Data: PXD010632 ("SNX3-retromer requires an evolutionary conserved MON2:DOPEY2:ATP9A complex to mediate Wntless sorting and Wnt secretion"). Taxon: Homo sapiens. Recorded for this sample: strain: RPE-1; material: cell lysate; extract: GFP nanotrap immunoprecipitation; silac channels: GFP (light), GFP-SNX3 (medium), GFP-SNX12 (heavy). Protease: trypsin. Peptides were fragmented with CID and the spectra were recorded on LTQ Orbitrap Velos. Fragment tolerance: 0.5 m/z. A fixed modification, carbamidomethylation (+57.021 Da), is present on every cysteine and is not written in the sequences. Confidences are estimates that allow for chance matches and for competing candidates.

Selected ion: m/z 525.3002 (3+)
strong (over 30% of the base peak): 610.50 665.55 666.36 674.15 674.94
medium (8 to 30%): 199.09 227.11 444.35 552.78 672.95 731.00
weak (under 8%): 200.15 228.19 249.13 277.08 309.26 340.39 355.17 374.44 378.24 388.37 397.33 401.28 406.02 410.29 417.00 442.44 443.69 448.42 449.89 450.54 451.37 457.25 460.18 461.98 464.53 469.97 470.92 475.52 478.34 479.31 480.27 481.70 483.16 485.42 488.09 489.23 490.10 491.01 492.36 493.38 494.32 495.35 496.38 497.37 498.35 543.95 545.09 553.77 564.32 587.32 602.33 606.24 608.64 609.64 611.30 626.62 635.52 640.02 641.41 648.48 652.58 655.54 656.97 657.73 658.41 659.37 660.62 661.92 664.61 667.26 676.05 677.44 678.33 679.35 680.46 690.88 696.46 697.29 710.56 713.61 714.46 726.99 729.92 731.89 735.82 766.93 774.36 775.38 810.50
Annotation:
- 199.09: a2
- 227.11: b2
- 355.17: b3
- 406.02: y7^2+
- 444.35: y11-H2O^3+ or y11-NH3^3+
- 479.31: y8^2+
- 489.23: y4-H2O
- 552.78: y9^2+
- 610.50: y10^2+
- 665.55: y11-H2O^2+
- 674.15: y11^2+
- 731.00: y12^2+
Potential peptides:
#1 LLQDFFNGK[Label:2H(4)]ELNK[Label:2H(4)] [99%]
Modifications: a SILAC label on K9 and a SILAC label on K13
Chemical formula: C72H104[2H]8N18O21
Calculated mass: 1572.8752 Da
Precursor mass error: +2.3 ppm
Backbone bonds with an ion: 6 of 12
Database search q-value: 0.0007
Precursor neutral mass: 1572.879 Da
Order taken from the database: N7-K13